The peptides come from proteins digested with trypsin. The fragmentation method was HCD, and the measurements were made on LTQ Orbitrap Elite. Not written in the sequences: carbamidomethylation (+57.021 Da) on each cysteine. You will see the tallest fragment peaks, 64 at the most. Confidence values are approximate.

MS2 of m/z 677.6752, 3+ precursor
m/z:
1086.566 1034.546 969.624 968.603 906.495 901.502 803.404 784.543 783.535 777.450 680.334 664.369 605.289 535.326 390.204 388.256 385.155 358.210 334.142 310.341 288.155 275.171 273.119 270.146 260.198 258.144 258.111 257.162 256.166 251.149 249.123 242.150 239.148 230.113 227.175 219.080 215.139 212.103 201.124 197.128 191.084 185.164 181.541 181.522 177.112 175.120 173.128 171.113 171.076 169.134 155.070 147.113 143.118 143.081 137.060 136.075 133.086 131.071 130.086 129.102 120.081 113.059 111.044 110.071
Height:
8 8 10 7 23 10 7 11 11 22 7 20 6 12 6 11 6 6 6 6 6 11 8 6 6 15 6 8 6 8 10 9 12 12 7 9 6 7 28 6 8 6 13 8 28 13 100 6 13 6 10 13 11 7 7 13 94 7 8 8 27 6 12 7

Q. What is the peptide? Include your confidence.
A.
#1 SISMTTFTQQEIEFLQK - 0.99

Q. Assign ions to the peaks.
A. Imm-F (120.081); y1-H2O (129.102); y1-NH3 (130.086); y1 (147.113); a2 (173.128); b2 (201.124); y2-H2O (257.162); y2-NH3 (258.144); b3-H2O (270.146); y2 (275.171); b3 (288.155); internal-MTT (334.142); y3 (388.256); internal-IEF (390.204); y4 (535.326); y5 (664.369); y6 (777.450); y7 (906.495); y8 (1034.546)